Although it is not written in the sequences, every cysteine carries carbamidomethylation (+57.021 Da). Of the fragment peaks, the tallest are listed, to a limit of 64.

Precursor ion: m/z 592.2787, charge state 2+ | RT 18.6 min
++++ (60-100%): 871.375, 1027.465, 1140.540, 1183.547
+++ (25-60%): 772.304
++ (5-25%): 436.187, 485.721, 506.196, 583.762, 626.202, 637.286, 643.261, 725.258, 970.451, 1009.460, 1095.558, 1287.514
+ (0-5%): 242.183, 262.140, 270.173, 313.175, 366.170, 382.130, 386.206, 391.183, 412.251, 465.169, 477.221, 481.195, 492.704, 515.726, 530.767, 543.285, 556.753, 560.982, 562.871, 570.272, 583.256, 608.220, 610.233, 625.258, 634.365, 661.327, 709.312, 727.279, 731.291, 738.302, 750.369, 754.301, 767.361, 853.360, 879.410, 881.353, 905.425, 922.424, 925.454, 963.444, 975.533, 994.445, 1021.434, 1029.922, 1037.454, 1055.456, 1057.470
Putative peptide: [Carbamyl]-IGVVEHDEDK
Estimated probability: 0.85
Runners-up: none
Modifications: carbamylation on the N-terminus
Molecular formula: C49H78N14O20
Calculated monoisotopic mass: 1182.5517 Da
Explained intensity: 66%
Bond coverage: 8 of 9
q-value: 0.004
From protein: 40S ribosomal protein S19 (PDIGIT_LOCUS10971, A0A9W4UKX2)
Organism: Periconia digitata
What each peak is:
* 1183.547 = precursor
* 871.375 = y7
* 1027.465 = y9
* 772.304 = y6
* 583.762 = precursor-NH3 2+
* 643.261 = y5
* 436.187 = y7 2+
* 485.721 = y8 2+
* 970.451 = y8
* 1009.460 = y9-H2O
* 625.258 = y5-H2O
* 853.360 = y7-H2O
* 262.140 = y2
* 477.221 = y8-NH3 2+
* 412.251 = b4
* 922.424 = b8
* 391.183 = y3
* 754.301 = y6-H2O
* 1037.454 = b9

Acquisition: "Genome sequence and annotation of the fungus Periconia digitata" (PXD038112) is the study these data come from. Sample from Periconia digitata. Experimental condition: strain: Y3 (CNCM I-4278); material: mycelium. Protease used: trypsin. Data were collected on timsTOF Pro.